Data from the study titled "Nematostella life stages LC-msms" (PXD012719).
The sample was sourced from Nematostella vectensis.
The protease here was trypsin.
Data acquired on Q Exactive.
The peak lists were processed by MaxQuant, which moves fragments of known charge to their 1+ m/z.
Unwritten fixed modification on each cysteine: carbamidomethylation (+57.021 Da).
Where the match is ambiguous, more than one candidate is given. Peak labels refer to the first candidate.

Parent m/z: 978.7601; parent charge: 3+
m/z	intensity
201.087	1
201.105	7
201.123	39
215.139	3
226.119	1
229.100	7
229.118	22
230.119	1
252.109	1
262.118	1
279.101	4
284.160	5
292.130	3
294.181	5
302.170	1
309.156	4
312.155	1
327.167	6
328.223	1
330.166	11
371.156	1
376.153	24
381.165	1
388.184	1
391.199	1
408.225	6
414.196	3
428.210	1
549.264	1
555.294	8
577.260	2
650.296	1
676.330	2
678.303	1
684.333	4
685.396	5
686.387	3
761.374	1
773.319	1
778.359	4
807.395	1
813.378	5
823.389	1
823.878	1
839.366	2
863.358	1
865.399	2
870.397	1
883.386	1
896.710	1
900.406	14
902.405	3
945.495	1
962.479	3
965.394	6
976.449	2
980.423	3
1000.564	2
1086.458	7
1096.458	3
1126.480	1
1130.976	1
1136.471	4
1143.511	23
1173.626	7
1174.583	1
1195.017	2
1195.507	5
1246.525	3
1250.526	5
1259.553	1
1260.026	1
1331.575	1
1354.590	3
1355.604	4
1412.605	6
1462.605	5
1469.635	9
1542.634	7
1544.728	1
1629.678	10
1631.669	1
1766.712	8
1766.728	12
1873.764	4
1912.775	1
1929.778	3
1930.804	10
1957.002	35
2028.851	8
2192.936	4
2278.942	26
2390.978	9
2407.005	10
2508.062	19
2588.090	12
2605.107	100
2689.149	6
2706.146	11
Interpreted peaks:
- y2, 294.181
- y3, 408.225
- y4, 555.294
- y5, 684.333
- y6, 813.378
- y7, 900.406
- y9, 1143.511
- y11, 1355.604
- y11^2, 678.303
- y12, 1412.605
- y13, 1469.635
- y14, 1629.678
- y15, 1766.728
- y16, 1929.778
- y16^2, 965.394
- y17, 2028.851
- y18^2, 1096.458
- y19, 2278.942
- y20, 2407.005
- y21, 2508.062
- y22, 2605.107
- y23, 2706.146
- b2, 229.118
- b3, 330.166
- y3-NH3, 391.199
- y7-NH3, 883.386
- y9-NH3, 1126.480
- y16-NH3, 1912.775
- y19-H2O^2, 1130.976
- y20-H2O^2, 1195.017
- y20-NH3^2, 1195.507
- y22-NH3, 2588.090
- y23-NH3, 2689.149
- b3-H2O, 312.155
- a2, 201.123
- a3, 302.170
- int LT, 215.139
- int FN, 262.118
- int PTQ-H2O, 309.156
- int PTQ, 327.167
- int PTQS, 414.196
- int PTQSY, 577.260
- int PTQSYV, 676.330
- b2 iso1, 230.119
Hits:
1) DLTPTQSYVYHCGGPDGWSEEFNFK (99%)
Monoisotopic mass: 2933.2603 Da
Precursor mass error: -0.6 ppm
Intensity explained: 66%
Bond coverage: 20 of 24
Source protein: Purple acid phosphatase (NEMVEDRAFT_v1g185711, A7S4Y2)
Residues: 56-80
Species: Nematostella vectensis
Stretches of unproven order: D1-L2, P15-D16, G17-W18, F24-K25